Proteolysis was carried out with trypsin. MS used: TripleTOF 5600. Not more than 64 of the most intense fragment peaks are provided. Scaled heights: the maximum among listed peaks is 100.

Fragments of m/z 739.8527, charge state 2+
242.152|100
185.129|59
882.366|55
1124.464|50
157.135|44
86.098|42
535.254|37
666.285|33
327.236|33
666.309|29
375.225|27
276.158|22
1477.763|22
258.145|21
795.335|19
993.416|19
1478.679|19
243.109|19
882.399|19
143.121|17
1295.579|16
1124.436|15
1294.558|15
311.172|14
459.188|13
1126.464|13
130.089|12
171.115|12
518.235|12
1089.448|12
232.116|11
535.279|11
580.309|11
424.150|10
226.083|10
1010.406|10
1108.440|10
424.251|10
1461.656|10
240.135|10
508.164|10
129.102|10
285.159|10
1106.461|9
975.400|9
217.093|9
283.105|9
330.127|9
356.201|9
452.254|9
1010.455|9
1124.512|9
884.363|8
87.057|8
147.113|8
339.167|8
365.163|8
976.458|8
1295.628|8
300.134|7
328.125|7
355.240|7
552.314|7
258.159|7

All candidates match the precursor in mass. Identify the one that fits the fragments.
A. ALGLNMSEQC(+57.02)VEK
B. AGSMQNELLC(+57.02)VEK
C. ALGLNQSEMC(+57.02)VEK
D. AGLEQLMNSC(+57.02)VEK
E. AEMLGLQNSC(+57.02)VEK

C. Matches (b and y ions) = 9 for A, 4 for B, 12 for C, 5 for D and 4 for E.

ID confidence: almost certain
Identified fragments:
| m/z | ion |
|---|---|
| 86.098 | immonium L/I |
| 129.102 | y1-H2O |
| 130.089 | y1-NH3 |
| 147.113 | y1 |
| 157.135 | a2 |
| 185.129 | b2 |
| 242.152 | b3 |
| 243.109 | NQ internal |
| 258.145 | y2-H2O |
| 276.158 | y2 |
| 355.240 | b4 |
| 375.225 | y3 |
| 452.254 | b5-NH3 |
| 518.235 | y4-NH3 |
| 535.254 | y4 |
| 580.309 | b6-NH3 |
| 666.285 | y5 |
| 795.335 | y6 |
| 882.366 | y7 |
| 993.416 | y8-NH3 |
| 1106.461 | y9-H2O |
| 1124.464 | y9 |
| 1294.558 | y11 |